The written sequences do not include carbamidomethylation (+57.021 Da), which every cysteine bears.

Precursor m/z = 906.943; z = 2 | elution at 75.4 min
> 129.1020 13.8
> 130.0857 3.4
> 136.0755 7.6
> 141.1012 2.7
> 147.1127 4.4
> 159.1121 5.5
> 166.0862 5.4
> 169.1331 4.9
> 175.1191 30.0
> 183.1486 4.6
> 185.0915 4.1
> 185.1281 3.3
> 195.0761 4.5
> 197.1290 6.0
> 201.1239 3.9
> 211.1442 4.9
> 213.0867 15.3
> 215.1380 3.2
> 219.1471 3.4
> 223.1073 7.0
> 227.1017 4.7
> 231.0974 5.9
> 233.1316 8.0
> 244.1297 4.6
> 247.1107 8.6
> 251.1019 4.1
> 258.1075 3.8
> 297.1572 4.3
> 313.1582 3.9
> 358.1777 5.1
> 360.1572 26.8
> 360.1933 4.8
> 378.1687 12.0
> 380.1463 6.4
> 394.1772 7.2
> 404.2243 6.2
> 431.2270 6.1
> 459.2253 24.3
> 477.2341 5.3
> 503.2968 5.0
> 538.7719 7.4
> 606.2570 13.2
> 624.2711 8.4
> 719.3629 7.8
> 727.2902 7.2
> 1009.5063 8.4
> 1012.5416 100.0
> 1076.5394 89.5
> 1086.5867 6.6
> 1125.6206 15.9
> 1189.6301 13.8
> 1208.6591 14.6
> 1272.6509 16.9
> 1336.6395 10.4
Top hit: ETFVM(ox)IPLM(ox)SEVGTAR
Confidence: 99%
PTMs: oxidation on M5 and oxidation on M9
Molecular formula: C78H129N19O26S2
Calculated monoisotopic mass: 1811.8798 Da
Backbone bonds with an ion: 9 of 15
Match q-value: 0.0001
Taxon: Phaeocystis antarctica
Peak assignments: 1012.5416 y10-CH4SO, 1076.5394 y10, 175.1191 y1, 360.1572 b3-H2O, 459.2253 b4-H2O, 1125.6206 y11-CH4SO, 213.0867 b2-H2O, 1189.6301 y11, 606.2570 b5-H2O, 378.1687 b3, 1336.6395 y12, 247.1107 internal VM(ox), 624.2711 b5, 719.3629 y7, 538.7719 y10++, 394.1772 internal FVM(ox), 404.2243 y4, 231.0974 b2, 477.2341 b4, 358.1777 internal M(ox)IP, 503.2968 y5, 211.1442 internal IP, 360.1933 internal VM(ox)I, 183.1486 internal IP-CO

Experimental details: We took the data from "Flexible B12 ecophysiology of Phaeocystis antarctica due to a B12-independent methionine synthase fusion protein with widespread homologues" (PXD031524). The origin of the sample is Phaeocystis antarctica. Digestion protease: trypsin. MS instrument: Q Exactive.